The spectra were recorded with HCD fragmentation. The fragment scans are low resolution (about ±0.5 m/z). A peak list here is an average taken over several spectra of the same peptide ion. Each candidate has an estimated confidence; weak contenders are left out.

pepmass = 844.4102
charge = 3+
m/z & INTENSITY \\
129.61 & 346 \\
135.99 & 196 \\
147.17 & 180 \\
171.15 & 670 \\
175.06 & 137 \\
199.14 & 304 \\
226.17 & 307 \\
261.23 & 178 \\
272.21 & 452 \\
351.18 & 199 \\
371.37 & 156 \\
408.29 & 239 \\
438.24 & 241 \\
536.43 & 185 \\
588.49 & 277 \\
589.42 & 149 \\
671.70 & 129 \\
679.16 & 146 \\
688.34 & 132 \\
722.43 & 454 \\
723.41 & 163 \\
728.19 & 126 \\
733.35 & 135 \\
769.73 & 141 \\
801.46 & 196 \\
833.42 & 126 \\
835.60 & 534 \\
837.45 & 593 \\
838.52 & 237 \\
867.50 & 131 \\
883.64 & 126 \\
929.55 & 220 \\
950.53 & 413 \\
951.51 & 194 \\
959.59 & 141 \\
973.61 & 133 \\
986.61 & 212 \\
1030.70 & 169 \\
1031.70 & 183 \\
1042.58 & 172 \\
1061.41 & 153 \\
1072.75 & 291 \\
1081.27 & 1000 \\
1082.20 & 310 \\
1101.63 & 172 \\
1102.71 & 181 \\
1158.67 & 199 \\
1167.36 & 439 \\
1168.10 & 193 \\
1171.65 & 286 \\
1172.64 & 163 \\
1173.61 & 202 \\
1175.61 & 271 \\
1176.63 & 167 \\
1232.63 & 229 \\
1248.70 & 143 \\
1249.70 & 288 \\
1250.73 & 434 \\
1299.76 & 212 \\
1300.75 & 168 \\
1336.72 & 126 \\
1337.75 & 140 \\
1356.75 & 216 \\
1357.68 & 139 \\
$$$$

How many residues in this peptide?
Number of residues: 23.

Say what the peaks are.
{"y1 +K": 147.17, "y2 +N": 261.23, "y3 +F": 408.29, "y4 +Q": 536.43, "y6 +GE": 722.43, "y7 +D": 837.45, "y8 +I": 950.53, "y10 +PQ": 1175.61, "y10^2": 588.49, "y11 +G": 1232.63, "y19^2": 1081.27, "y21^2 +GD": 1167.36, "b2 +VV": 199.14, "b4 +GD": 371.37, "b10": 1042.58, "b11 +E": 1171.65, "b12 +Q": 1299.76, "b13 +G": 1356.75, "b13^2": 679.16, "a2": 171.15, "y6+i": 723.41, "y7+i": 838.52, "y8+i": 951.51, "b11+i": 1172.64, "y10+i": 1176.63, "b12+i": 1300.75, "b13+i": 1357.68}

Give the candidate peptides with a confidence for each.
VVGDPFRDGVEQGPQIDGEQFNK 0.99